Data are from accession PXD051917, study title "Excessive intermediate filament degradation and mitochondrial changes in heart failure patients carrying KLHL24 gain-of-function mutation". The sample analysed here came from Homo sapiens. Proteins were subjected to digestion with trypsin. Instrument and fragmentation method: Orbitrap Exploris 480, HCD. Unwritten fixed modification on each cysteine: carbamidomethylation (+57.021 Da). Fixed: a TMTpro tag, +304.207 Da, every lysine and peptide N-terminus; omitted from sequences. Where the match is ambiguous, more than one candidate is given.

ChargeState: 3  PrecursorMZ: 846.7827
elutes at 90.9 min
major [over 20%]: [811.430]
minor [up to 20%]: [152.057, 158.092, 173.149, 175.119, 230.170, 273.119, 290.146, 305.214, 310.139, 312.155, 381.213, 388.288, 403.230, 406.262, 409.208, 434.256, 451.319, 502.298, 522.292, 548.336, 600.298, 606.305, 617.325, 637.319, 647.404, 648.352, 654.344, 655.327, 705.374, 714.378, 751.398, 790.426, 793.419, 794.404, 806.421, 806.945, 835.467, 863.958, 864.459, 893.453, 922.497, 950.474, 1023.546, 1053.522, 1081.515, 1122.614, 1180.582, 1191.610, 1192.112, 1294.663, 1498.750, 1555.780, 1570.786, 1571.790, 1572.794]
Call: EGDVTSGMVKDPPDVLDR (prob. 0.99)
Elemental formula: C96[13C]14H182N24[15N]4O37S; Theoretical neutral mass: 2537.3292 Da; Mass error: -1.2 ppm; Share of listed intensity explained: 80%; Cleavages seen: 16 of 17; Source protein: Zinc finger RNA-binding protein (ZFR, Q96KR1)
Peak assignments:
175.12 → y1
290.15 → y2
403.23 → y3
502.30 → y4
617.33 → y5
714.38 → y6
811.43 → y7
434.26 → b1
606.31 → b3
705.37 → b4
806.42 → b5
893.45 → b6
950.47 → b7
1081.52 → b8
1180.58 → b9
806.95 → b10^2
864.46 → b11^2
158.09 → y1-NH3
273.12 → y2-NH3
600.30 → y5-NH3
793.42 → y7-H2O
794.40 → y7-NH3
406.26 → a1
1053.52 → a8
310.14 → internal DPP
312.16 → internal PDV
409.21 → internal PPDV
522.29 → internal PPDVL
548.34 → internal KD
637.32 → internal PPDVLD
647.40 → internal VKD
305.21 → whole tag